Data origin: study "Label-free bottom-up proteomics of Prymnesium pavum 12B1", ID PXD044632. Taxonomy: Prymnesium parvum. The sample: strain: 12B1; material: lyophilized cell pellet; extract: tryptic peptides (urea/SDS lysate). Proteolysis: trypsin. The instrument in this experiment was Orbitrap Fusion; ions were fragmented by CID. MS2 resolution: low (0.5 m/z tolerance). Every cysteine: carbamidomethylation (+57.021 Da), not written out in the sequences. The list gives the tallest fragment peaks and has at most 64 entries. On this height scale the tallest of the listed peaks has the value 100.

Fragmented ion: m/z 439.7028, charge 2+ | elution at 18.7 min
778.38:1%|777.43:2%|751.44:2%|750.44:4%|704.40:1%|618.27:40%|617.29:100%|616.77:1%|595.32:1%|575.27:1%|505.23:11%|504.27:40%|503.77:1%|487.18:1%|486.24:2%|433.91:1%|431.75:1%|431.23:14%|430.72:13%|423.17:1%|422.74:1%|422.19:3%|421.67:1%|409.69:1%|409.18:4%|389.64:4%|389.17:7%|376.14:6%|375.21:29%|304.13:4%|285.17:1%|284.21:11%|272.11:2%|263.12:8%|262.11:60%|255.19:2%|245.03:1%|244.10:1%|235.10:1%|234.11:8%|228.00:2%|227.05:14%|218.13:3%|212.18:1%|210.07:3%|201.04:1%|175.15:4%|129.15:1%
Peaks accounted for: y1+ +R (175.15); y2+ +E (304.13); y4+ +EA (504.27); y5+ +L (617.29); y6++ +C (389.17); b2+ +TC (262.11); a2+ (234.11); b3+ or y3+ (375.21); parent-H2O++ (430.72); y4+ isotope (505.23); y5+ isotope (618.27)
Rank 1: TCLEAER
Match probability: 99%
Chemical formula: C34H59N11O14S
Precursor error: -6.0 ppm
Cleavages seen: 5 of 6
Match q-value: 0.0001
Neutral mass: 877.391 Da
Order not shown by the fragments: E4-A5